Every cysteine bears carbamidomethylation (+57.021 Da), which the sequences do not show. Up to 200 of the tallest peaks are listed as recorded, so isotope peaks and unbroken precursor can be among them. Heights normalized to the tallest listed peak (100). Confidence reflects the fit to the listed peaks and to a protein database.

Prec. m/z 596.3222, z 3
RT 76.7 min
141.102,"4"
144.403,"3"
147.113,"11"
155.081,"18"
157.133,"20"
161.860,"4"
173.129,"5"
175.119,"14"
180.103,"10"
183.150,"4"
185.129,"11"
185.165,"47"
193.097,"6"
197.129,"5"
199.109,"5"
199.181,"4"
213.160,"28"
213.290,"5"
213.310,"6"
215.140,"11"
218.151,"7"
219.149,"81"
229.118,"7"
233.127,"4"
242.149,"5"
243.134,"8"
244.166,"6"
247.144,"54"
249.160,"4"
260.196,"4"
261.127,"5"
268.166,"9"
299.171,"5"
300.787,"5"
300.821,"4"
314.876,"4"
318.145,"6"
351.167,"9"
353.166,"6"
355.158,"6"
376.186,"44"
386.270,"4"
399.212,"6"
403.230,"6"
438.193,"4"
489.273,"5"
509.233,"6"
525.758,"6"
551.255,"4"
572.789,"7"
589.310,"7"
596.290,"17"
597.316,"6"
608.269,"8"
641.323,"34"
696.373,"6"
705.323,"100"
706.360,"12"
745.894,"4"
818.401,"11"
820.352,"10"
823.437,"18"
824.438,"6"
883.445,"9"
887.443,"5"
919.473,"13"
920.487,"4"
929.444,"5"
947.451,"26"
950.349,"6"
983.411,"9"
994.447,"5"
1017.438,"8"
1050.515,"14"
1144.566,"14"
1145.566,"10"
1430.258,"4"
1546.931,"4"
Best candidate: VIYPGLPSHPQ[Deamidated]HELAK, probability 60%
Measured neutral mass: 1785.945 Da
Ion assignments:
- 147.113: y1
- 185.165: a2
- 213.160: b2
- 218.151: y2
- 299.171: y5^2+
- 572.789: y10^2+
- 706.360: y13^2+
- 823.437: y7
- 824.438: y7 iso1
- 1144.566: y10
- 1145.566: y10 iso1

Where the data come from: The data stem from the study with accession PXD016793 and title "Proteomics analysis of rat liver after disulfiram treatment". In terms of species, the sample is from Rattus norvegicus. Experimental condition: strain: Sprague-Dawley; material: liver; treatment: none (standard diet alone); dose: 0 mg/kg body weight; medium: standard diet; time: 12 weeks. Digestion protease: trypsin. The mass spectrometer used was Q Exactive, with HCD as the fragmentation method.